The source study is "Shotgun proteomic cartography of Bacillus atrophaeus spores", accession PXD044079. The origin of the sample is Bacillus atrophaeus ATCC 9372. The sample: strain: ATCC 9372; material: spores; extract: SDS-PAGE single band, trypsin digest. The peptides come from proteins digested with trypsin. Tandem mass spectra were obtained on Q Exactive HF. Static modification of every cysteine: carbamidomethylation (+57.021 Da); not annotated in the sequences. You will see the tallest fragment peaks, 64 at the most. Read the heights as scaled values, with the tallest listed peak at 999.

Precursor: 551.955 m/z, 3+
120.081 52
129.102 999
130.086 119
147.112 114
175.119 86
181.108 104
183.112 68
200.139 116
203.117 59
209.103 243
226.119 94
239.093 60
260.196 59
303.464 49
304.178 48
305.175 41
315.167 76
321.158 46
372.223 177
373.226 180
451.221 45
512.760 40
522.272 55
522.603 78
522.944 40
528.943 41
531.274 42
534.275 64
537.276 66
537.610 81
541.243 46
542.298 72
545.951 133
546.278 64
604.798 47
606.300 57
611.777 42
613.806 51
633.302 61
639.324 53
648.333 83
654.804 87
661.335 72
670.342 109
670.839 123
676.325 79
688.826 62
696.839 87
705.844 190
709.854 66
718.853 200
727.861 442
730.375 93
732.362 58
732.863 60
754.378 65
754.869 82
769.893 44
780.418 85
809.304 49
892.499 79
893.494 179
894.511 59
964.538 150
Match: AKDLGTGKEQNITIK, carrying a calcium ion in place of two protons (+37.947 Da) at an undetermined site
Est. probability: 40%
Runners-up: something unlisted, 60%
Interpreted peaks:
  129.102 y1-H2O+
  130.086 y1-NH3+
  147.112 y1+
  183.112 b2-NH3+
  200.139 b2+
  260.196 y2+
  315.167 b3+
  545.951 prec-H2O+++
  546.278 prec-NH3+++
  604.798 y11-H2O++
  613.806 y11++
  661.335 y12-H2O++
  670.342 y12++
  670.839 y12++ M+1
  688.826 b13-H2O++
  718.853 y13-H2O++
  727.861 y13++
  754.378 b14++